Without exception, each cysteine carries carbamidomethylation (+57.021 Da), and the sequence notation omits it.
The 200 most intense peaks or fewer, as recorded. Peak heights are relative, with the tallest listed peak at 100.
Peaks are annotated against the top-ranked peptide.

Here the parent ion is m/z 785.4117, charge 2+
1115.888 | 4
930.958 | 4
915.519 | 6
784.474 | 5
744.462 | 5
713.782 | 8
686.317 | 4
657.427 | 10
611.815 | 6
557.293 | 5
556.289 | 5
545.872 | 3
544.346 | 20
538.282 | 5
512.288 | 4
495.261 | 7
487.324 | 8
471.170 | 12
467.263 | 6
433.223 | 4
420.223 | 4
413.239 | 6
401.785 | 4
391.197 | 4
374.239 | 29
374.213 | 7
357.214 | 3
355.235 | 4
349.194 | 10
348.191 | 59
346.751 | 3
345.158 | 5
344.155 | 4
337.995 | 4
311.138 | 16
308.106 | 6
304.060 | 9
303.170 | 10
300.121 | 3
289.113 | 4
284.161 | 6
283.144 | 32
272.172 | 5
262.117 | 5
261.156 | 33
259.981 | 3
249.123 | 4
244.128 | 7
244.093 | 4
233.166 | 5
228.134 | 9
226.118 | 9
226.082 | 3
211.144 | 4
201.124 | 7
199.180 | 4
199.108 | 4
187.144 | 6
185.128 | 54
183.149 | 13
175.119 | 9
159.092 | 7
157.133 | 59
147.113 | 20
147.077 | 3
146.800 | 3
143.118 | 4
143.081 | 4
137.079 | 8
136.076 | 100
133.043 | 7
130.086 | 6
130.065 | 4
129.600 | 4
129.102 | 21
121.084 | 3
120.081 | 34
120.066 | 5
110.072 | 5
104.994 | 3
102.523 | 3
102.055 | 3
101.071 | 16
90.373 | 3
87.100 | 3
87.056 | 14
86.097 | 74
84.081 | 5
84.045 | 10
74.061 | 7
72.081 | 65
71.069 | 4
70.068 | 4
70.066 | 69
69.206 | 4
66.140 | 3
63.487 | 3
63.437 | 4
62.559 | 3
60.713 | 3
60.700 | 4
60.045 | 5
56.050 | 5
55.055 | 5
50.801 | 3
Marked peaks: 60.045 (Imm-S), 84.081 (Imm-K-NH3), 86.097 (Imm-L/I), 87.056 (Imm-N), 87.100 (Imm-L/I M+1), 120.081 (Imm-F), 121.084 (Imm-F M+1), 129.102 (y1-H2O), 130.086 (y1-NH3), 133.043 (Imm-C(cam)), 136.076 (Imm-Y), 137.079 (Imm-Y M+1), 147.113 (y1), 157.133 (a2), 185.128 (b2), 201.124 (int. SL), 228.134 (int. LN), 244.128 (y2-NH3), 261.156 (y2), 283.144 (int. YF-CO), 308.106 (int. FC), 311.138 (int. YF), 348.191 (b3), 349.194 (b3 M+1), 357.214 (y3-NH3), 374.239 (y3), 467.263 (a4), 471.170 (int. YFC), 487.324 (y4), 495.261 (b4), 538.282 (y10^2), 544.346 (y5), 611.815 (y11^2), 657.427 (y6), 744.462 (y7), 915.519 (y9)
Likeliest peptide: AIYFCGNSLGLLNK [0.99]
Modified residues: only the fixed ones; Theoretical neutral mass: 1568.8021 Da; Cleavages seen: 11 of 13

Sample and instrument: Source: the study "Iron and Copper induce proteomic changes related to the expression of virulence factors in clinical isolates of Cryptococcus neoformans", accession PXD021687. Derived from Cryptococcus neoformans VNI. Sample details: strain: clinical isolate 2807 (VNI); material: cytoplasmic protein extract of yeast cells; medium: minimal medium. Enzyme: trypsin. The mass spectrometer was Q Exactive HF.